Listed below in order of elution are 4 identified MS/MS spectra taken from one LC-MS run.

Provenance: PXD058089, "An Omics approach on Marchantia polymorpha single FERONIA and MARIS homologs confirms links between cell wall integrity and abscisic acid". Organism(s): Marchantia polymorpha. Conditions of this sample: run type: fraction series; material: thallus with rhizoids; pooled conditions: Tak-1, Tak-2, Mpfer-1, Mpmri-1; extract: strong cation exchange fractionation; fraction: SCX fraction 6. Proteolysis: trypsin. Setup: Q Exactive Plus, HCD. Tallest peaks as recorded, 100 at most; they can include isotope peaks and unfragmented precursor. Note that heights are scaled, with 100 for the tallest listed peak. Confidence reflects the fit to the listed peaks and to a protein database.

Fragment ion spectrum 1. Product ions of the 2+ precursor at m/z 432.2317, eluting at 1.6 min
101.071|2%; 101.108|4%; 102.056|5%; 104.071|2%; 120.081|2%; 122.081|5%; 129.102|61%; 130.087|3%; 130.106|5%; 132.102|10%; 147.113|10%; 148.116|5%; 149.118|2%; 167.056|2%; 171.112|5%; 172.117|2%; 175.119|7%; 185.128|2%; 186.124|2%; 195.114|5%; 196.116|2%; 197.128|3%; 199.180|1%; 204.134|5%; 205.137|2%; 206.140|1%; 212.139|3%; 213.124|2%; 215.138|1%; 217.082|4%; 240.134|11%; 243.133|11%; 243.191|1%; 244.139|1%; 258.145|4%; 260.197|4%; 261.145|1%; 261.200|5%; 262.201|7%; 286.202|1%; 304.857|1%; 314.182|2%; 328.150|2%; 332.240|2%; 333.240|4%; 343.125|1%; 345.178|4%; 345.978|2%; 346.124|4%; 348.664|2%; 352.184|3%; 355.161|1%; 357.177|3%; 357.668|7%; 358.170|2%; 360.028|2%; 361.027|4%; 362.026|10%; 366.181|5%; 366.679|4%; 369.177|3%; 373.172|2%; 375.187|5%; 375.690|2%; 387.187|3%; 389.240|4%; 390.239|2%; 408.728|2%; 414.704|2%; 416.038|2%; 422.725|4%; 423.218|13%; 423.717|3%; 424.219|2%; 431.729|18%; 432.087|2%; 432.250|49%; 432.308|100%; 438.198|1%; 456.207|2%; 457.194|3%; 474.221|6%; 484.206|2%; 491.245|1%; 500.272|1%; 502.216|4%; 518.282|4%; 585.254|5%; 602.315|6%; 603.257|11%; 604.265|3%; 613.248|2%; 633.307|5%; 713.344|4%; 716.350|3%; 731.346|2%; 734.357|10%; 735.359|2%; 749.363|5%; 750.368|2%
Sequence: KTDEKEL selected as M+1
Probability: 99%
PTMs: none
Monoisotopic mass: 861.4444 Da
Share of listed intensity explained: 29%
Cleavages seen: 6 of 6
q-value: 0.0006
Measured neutral mass: 862.449 Da (M+1 peak)
Annotation: 431.729 (precursor(2+)), 423.218 (precursor-NH3(2+)), 243.133 (y2-H2O), 132.102 (y1), 734.357 (y6), 357.668 (b6-NH3(2+)), 474.221 (b4), 602.315 (b5), 102.056 (immonium E), 366.181 (b6(2+)), 633.307 (y5), 346.124 (int(TDE)), 389.240 (y3), 518.282 (y4), 101.108 (a1), 366.679 (b6(2+) iso1), 345.178 (b3), 422.725 (precursor-H2O(2+)), 713.344 (b6-H2O), 502.216 (int(DEKE)), 369.177 (int(EKE-H2O)), 716.350 (y6-H2O), 357.177 (b6-H2O(2+)), 457.194 (b4-NH3), 387.187 (int(EKE)), 423.717 (precursor-NH3(2+) iso1), 212.139 (b2-H2O), 213.124 (b2-NH3), 424.219 (precursor-NH3(2+) iso2), 456.207 (b4-H2O), 735.359 (y6 iso1), 373.172 (int(DEK)), 328.150 (b3-NH3), 358.170 (b6-NH3(2+) iso1), 500.272 (y4-H2O), 355.161 (int(DEK-H2O)), 261.145 (y2), 244.139 (y2-H2O iso1)

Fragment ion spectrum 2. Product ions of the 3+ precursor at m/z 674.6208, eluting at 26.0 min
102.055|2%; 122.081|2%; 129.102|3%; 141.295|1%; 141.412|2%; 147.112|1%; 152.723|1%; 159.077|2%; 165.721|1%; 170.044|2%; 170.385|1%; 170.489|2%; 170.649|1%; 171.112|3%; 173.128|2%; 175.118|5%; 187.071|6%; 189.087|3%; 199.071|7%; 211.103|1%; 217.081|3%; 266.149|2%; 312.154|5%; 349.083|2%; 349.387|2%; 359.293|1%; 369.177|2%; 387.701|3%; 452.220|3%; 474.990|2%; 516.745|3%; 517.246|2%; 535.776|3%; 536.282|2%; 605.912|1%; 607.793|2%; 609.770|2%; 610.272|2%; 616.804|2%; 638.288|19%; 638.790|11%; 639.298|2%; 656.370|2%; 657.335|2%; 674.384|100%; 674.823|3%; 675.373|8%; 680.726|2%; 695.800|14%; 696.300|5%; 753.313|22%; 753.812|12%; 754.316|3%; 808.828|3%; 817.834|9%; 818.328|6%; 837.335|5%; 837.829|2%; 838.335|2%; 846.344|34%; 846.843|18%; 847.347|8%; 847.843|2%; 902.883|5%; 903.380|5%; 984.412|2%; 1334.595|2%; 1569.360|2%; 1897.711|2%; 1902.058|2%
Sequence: ESLGEDDGGEEEGRGTGGNR selected as M+1
Probability: 99%
PTMs: none
Monoisotopic mass: 2019.8366 Da
Share of listed intensity explained: 57%
Cleavages seen: 11 of 19
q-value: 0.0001
Source protein: Myb-like domain-containing protein (AXG93_1163s1120, A0A176VWE5)
Measured neutral mass: 2020.841 Da (M+1 peak)
Annotation: 846.344 (y17(2+)), 753.313 (y15(2+)), 638.288 (y13(2+)), 846.843 (y17(2+) iso1), 695.800 (y14(2+)), 753.812 (y15(2+) iso1), 638.790 (y13(2+) iso1), 817.834 (y16(2+)), 847.347 (y17(2+) iso2), 199.071 (b2-H2O), 187.071 (int(GE)), 175.118 (y1), 903.380 (y18(2+) iso1), 902.883 (y18(2+)), 837.335 (y17-H2O(2+)), 696.300 (y14(2+) iso1), 312.154 (b3-H2O), 217.081 (b2), 189.087 (a2), 808.828 (y16-H2O(2+)), 387.701 (y8(2+)), 754.316 (y15(2+) iso2), 516.745 (y10(2+)), 171.112 (int(LG)), 452.220 (y9(2+)), 837.829 (y17-H2O(2+) iso1), 517.246 (y10(2+) iso1), 609.770 (y12(2+)), 610.272 (y12(2+) iso1), 369.177 (b4-H2O), 847.843 (y17(2+) iso3), 159.077 (int(GT)), 838.335 (y17-H2O(2+) iso2), 102.055 (a1)

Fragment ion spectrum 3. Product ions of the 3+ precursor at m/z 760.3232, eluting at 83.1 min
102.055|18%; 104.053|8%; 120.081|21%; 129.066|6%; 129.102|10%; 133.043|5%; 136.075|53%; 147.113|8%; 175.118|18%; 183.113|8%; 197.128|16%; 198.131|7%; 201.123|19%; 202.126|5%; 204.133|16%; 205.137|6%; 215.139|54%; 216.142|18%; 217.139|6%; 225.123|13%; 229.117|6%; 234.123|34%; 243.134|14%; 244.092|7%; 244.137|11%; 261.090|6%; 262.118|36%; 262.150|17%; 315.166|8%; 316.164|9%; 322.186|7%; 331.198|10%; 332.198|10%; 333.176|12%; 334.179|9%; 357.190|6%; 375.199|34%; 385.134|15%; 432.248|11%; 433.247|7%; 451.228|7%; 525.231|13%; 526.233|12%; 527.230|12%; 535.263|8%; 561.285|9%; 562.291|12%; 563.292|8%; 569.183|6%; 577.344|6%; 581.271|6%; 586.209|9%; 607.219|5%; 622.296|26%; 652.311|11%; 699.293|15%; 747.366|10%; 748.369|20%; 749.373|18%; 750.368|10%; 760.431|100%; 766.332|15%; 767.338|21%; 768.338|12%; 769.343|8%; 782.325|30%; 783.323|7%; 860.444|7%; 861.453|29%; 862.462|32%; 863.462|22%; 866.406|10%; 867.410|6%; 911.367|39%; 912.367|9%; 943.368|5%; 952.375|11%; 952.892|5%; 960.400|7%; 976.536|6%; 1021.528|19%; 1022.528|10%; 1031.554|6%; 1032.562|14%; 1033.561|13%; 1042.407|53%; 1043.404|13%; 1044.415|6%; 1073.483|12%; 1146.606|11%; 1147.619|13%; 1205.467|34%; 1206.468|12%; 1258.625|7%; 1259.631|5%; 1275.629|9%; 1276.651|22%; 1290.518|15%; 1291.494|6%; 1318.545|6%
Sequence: NFLPDGDSNLYMEC(cam)SC(cam)LSR selected as M+1
Probability: 99%
PTMs: carbamidomethylation on C14 and carbamidomethylation on C16
Monoisotopic mass: 2276.9500 Da
Share of listed intensity explained: 38%
Cleavages seen: 11 of 18
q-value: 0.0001
Measured neutral mass: 2277.948 Da (M+1 peak)
Annotation: 1042.407 (y8), 136.075 (immonium Y), 911.367 (y7), 262.118 (b2), 375.199 (b3), 1205.467 (y9), 234.123 (a2), 782.325 (y6), 622.296 (y5), 120.081 (immonium F), 102.055 (immonium E), 175.118 (y1), 262.150 (y2), 385.134 (int(PDGD)), 1043.404 (y8 iso1), 1206.468 (y9 iso1), 1073.483 (b10), 952.375 (y16(2+)), 586.209 (int(PDGDSN)), 912.367 (y7 iso1), 315.166 (int(SNL)), 104.053 (immonium M), 535.263 (y4), 960.400 (b9), 783.323 (y6 iso1), 357.190 (b3-H2O), 1318.545 (y10), 1044.415 (y8 iso2), 133.043 (immonium C(cam)), 943.368 (b9-NH3)

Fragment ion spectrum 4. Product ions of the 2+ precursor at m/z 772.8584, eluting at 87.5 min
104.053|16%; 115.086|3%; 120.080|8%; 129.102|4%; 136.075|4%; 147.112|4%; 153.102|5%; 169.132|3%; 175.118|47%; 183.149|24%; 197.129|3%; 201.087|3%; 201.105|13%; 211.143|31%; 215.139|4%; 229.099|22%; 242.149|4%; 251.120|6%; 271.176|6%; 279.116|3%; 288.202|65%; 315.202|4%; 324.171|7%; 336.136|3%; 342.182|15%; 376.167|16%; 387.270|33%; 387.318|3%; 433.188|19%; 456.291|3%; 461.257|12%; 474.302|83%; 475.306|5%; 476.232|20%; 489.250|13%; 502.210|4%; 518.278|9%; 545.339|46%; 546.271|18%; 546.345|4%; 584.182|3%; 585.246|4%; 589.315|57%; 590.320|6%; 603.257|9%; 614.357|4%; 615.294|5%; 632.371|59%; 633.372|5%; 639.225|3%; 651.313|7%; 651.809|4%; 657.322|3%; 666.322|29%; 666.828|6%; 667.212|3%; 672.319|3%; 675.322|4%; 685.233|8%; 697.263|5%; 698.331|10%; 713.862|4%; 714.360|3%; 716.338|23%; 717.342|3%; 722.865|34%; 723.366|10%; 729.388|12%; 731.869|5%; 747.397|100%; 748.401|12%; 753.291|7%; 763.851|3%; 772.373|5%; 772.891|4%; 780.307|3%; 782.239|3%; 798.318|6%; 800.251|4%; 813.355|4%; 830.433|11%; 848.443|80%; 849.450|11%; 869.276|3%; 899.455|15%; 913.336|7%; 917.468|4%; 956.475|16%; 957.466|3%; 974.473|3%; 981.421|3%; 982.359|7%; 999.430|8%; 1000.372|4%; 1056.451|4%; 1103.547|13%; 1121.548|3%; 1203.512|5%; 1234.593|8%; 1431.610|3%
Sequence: LPMFGC(triox)TDSASVLR
Probability: 90%
PTMs: trioxidation on C6
Monoisotopic mass: 1543.7011 Da
Share of listed intensity explained: 69%
Cleavages seen: 13 of 13
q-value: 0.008
Measured neutral mass: 1543.702 Da
Annotation: 747.397 (y7), 474.302 (y4), 848.443 (y8), 288.202 (y2), 632.371 (y6), 175.118 (y1), 545.339 (y5), 387.270 (y3), 211.143 (b2), 183.149 (a2), 229.099 (int(PM)), 433.188 (int(PMFG)), 546.271 (b5), 104.053 (immonium M), 376.167 (int(PMF)), 342.182 (b3), 201.105 (int(PM-CO)), 489.250 (b4), 729.388 (y7-H2O), 461.257 (a4), 748.401 (y7 iso1), 830.433 (y8-H2O), 849.450 (y8 iso1), 518.278 (a5), 120.080 (immonium F), 685.233 (int(PMFGC(triox)T)), 999.430 (y9), 913.336 (b8), 324.171 (b3-H2O), 982.359 (b9-H2O), 798.318 (b7), 251.120 (int(MF-CO)), 271.176 (y2-NH3), 475.306 (y4 iso1), 633.372 (y6 iso1), 697.263 (b6), 1000.372 (b9), 546.345 (y5 iso1), 614.357 (y6-H2O), 1056.451 (y10), 456.291 (y4-H2O), 780.307 (b7-H2O), 981.421 (y9-H2O), 763.851 (precursor-H2O(2+)), 336.136 (int(MFG)), 584.182 (int(PMFGC(triox))), 279.116 (int(MF)), 1431.610 (y13)